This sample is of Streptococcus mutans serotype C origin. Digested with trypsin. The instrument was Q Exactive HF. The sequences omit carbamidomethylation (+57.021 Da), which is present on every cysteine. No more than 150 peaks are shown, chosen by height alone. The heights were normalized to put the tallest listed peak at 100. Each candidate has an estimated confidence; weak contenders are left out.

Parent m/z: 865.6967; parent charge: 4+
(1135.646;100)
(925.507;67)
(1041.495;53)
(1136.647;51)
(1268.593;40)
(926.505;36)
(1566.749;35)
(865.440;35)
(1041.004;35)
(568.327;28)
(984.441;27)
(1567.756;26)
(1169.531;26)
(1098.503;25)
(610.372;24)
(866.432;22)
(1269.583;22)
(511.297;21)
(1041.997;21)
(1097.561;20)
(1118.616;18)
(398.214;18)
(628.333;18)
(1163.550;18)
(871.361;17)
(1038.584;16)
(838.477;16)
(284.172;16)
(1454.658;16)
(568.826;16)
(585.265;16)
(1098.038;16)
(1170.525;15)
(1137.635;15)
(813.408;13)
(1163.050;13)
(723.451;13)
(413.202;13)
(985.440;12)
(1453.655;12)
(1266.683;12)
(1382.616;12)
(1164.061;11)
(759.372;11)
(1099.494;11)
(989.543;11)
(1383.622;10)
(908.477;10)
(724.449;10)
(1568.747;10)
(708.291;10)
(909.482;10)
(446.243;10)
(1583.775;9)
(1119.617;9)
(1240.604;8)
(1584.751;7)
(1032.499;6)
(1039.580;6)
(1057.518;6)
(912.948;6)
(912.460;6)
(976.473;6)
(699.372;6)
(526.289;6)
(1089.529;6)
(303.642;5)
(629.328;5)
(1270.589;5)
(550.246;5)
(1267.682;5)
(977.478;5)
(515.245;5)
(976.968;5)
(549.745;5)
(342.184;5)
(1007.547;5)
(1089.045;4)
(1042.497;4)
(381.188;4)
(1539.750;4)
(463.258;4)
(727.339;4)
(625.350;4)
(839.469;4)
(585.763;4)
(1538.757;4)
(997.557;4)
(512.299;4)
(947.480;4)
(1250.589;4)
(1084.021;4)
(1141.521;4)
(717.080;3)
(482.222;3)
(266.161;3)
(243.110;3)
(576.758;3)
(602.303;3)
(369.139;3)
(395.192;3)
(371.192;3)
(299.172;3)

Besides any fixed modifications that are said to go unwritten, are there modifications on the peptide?
Modifications to report: none.

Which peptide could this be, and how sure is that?
  YGSREDYLNAVNALKEQEIMPISDIVLNHK 99%

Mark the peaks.
266.161 -> y2-H2O; 284.172 -> y2; 299.172 -> internal LNA; 342.184 -> internal IMP; 371.192 -> internal QEI; 381.188 -> y3-NH3; 398.214 -> y3; 413.202 -> internal PISD; 463.258 -> y8++; 511.297 -> y4; 512.299 -> y4 M+1; 515.245 -> internal KEQE; 526.289 -> internal PISDI; 549.745 -> b9++; 550.246 -> b9++ M+1; 568.327 -> y10++; 568.826 -> y10++ M+1; 576.758 -> b10-NH3++; 585.265 -> b10++; 585.763 -> b10++ M+1; 610.372 -> y5; 625.350 -> internal PISDIV; 708.291 -> b6; 723.451 -> y6; 724.449 -> y6 M+1; 727.339 -> b13++; 838.477 -> y7; 871.361 -> b7; 908.477 -> y8-NH3; 909.482 -> y8-NH3 M+1; 912.460 -> b16++; 925.507 -> y8; 926.505 -> y8 M+1; 976.473 -> b17++; 976.968 -> b17++ M+1; 977.478 -> b17++ M+2; 984.441 -> b8; 985.440 -> b8 M+1; 1032.499 -> b18-NH3++; 1038.584 -> y9; 1039.580 -> y9 M+1; 1041.004 -> b18++; 1089.045 -> b19-NH3++; 1098.503 -> b9; 1118.616 -> y10-NH3; 1119.617 -> y10-NH3 M+1; 1135.646 -> y10; 1136.647 -> y10 M+1; 1141.521 -> a10; 1163.050 -> b20++; 1163.550 -> b20++ M+1; 1164.061 -> b20++ M+2; 1169.531 -> b10; 1170.525 -> b10 M+1; 1250.589 -> b11-H2O; 1266.683 -> y11; 1267.682 -> y11 M+1; 1268.593 -> b11; 1382.616 -> b12; 1383.622 -> b12 M+1; 1453.655 -> b13; 1454.658 -> b13 M+1; 1538.757 -> a14; 1539.750 -> a14 M+1; 1566.749 -> b14; 1567.756 -> b14 M+1; 1568.747 -> b14 M+2

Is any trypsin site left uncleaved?
2, after R4 and K15.

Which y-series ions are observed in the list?
y2, y3, y4, y5, y6, y7, y8, y9, y10 and y11.

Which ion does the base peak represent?
m/z 1135.646 is assigned as y10, that is, the last 10 residues (PISDIVLNHK), charge 1+.